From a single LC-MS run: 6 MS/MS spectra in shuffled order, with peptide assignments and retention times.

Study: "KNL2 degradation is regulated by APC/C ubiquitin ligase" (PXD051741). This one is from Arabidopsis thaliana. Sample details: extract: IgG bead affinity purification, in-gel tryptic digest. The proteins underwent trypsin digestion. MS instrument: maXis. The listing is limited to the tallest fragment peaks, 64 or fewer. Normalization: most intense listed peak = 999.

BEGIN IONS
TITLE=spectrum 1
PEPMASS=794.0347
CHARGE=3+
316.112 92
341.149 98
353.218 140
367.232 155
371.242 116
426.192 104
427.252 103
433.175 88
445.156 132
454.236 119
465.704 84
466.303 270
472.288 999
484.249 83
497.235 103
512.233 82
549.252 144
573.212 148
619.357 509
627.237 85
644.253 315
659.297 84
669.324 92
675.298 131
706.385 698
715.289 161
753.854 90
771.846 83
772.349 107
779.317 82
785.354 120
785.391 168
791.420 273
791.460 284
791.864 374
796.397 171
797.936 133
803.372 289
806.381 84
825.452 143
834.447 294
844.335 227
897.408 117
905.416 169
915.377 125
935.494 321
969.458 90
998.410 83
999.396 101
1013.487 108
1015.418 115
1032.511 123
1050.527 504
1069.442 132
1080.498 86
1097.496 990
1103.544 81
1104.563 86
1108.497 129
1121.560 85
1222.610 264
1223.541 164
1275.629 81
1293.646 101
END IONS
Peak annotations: 316.112 = b_3 | 445.156 = b_4 | 472.288 = y_4 | 573.212 = b_5 | 619.357 = y_5 | 644.253 = b_6 | 706.385 = y_6 | 715.289 = b_7 | 834.447 = y_7 | 844.335 = b_8 | 915.377 = b_9 | 935.494 = y_8 | 998.410 = b_10-H2O | 999.396 = b_10-NH3 | 1032.511 = y_9-H2O | 1050.527 = y_9 | 1069.442 = b_11-H2O | 1103.544 = y_10-H2O | 1121.560 = y_10 | 1222.610 = y_11 | 1275.629 = y_12-H2O | 1293.646 = y_12
Call: ADEEQAAEATAATADTQSFPSLR - 0.99
tR = 48.9 min

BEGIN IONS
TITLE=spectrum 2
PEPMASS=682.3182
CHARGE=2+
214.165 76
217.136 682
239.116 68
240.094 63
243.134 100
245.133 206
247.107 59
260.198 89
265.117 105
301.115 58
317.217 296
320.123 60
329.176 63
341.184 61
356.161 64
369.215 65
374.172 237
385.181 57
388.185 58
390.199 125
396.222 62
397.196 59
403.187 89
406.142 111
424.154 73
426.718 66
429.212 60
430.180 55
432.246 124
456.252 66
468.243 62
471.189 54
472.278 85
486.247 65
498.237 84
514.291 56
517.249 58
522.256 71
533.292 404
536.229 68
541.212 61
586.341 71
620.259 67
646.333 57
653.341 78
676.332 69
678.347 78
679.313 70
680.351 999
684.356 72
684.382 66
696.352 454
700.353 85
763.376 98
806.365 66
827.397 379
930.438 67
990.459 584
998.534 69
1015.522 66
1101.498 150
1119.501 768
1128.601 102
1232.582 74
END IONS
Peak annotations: 217.136 = a_2 | 243.134 = internal IE | 245.133 = b_2 | 247.107 = internal YT-H2O | 260.198 = y_2 | 265.117 = internal YT | 317.217 = y_3 | 356.161 = b_3-H2O | 374.172 = b_3 | 406.142 = internal EYM-H2O | 424.154 = internal EYM | 432.246 = y_4 | 533.292 = y_5 | 678.347 = y_6-H2O | 696.352 = y_6 | 827.397 = y_7 | 990.459 = y_8 | 1101.498 = y_9-H2O | 1119.501 = y_9 | 1232.582 = y_10
Call: MIEYMYTDGLK - 0.99
tR = 45.8 min

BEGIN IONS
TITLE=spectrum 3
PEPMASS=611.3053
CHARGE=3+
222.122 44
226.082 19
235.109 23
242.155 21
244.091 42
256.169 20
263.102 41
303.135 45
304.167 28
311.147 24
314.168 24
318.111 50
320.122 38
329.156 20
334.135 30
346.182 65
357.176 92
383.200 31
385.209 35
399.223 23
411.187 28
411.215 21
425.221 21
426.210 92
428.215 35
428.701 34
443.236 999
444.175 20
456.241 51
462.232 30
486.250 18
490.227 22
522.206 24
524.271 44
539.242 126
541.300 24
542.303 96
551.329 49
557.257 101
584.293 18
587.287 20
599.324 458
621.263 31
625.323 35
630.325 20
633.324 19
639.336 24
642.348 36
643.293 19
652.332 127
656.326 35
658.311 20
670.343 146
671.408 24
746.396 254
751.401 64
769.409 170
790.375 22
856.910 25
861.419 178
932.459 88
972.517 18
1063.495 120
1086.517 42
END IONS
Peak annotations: 222.122 = y_4++ | 235.109 = internal DF-CO | 244.091 = internal DQ | 263.102 = internal DF | 304.167 = internal FGV | 314.168 = b_3 | 318.111 = internal MAD | 320.122 = internal DFG | 329.156 = y_3-NH3 | 346.182 = y_3 | 357.176 = internal IDQ | 411.187 = b_4-H2O | 426.210 = y_4-NH3 | 428.215 = internal AIDQ | 443.236 = y_4 | 539.242 = b_5-H2O | 542.303 = y_5 | 557.257 = b_5 | 599.324 = y_6 | 642.348 = a_6 | 652.332 = b_6-H2O | 670.343 = b_6 | 746.396 = y_7 | 751.401 = b_7-H2O | 769.409 = b_7 | 861.419 = y_8 | 932.459 = y_9 | 1063.495 = y_10 | 1086.517 = b_10
Call: EAIDQIVMADFGVPGNR - 0.99
tR = 65.7 min

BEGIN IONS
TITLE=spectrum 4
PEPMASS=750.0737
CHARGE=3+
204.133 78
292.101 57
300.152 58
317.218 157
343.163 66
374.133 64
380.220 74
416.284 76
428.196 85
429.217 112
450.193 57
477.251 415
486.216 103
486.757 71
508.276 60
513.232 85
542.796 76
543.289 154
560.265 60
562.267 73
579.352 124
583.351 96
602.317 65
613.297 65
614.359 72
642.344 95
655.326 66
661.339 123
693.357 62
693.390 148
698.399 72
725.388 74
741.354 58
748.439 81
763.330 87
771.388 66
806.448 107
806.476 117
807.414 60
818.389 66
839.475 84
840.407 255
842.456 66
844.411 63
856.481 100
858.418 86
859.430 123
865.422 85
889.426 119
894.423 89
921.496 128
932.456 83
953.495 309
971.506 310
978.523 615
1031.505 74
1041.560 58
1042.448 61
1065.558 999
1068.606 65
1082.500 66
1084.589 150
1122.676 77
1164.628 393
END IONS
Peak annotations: 204.133 = y_2 | 300.152 = b_3 | 317.218 = y_3 | 343.163 = internal DLN | 416.284 = y_4 | 579.352 = y_5 | 642.344 = b_6 | 693.390 = y_6 | 771.388 = b_7 | 806.476 = y_7 | 840.407 = b_8-H2O | 858.418 = b_8 | 921.496 = y_8 | 953.495 = b_9-H2O | 971.506 = b_9 | 978.523 = y_9 | 1065.558 = y_10 | 1084.589 = b_10 | 1164.628 = y_11
Call: VEAQTLESLLVSGDLNYVLGK - 0.99
tR = 75.0 min

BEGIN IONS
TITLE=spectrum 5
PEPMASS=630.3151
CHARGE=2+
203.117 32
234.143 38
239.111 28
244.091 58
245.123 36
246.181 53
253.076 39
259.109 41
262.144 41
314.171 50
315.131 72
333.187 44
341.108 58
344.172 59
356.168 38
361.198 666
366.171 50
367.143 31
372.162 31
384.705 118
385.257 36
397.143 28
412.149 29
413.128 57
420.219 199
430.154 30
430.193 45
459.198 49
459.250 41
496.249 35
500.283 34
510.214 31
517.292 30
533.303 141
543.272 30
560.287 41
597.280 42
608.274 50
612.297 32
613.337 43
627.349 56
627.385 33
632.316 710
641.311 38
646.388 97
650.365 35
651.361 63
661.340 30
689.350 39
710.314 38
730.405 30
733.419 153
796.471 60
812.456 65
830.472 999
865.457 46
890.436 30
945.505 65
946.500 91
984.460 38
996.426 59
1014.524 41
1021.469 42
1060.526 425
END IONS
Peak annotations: 244.091 = internal QD | 245.123 = y_2-NH3 | 315.131 = b_3 | 333.187 = y_3 | 412.149 = b_4-H2O | 413.128 = b_4-NH3 | 420.219 = y_4 | 430.154 = b_4 | 533.303 = y_5 | 646.388 = y_6 | 733.419 = y_7 | 812.456 = y_8-H2O | 830.472 = y_8 | 945.505 = y_9 | 1060.526 = y_10
Call: AQDDPSLISASR - 0.99
tR = 30.2 min

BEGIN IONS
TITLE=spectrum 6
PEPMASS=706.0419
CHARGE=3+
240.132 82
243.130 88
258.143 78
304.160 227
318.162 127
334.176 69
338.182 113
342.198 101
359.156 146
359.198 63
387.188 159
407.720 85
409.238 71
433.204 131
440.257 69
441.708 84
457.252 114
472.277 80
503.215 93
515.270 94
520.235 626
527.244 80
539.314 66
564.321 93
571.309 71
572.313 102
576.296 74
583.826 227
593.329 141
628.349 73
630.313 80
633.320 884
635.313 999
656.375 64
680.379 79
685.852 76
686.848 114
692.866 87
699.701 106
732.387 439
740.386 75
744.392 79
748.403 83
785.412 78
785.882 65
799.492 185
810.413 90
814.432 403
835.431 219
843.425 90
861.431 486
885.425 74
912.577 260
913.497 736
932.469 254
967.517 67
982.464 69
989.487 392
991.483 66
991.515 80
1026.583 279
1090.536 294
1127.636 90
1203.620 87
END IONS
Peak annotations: 258.143 = b_5++ | 304.160 = y_2 | 359.156 = internal TGAE | 387.188 = internal ASLD | 407.720 = b_8++ | 433.204 = y_3 | 457.252 = b_9++ | 503.215 = y_4-NH3 | 520.235 = y_4 | 564.321 = b_11++ | 583.826 = b_12-H2O++ | 628.349 = b_13++ | 630.313 = b_6 | 633.320 = y_5 | 692.866 = b_14++ | 732.387 = y_6 | 814.432 = b_8 | 843.425 = y_7-H2O | 861.431 = y_7 | 913.497 = b_9 | 932.469 = y_8 | 989.487 = y_9 | 1026.583 = b_10 | 1090.536 = y_10 | 1127.636 = b_11 | 1203.620 = y_11
Call: KASLDDLAVLTGAEVISEER - 0.99
tR = 57.9 min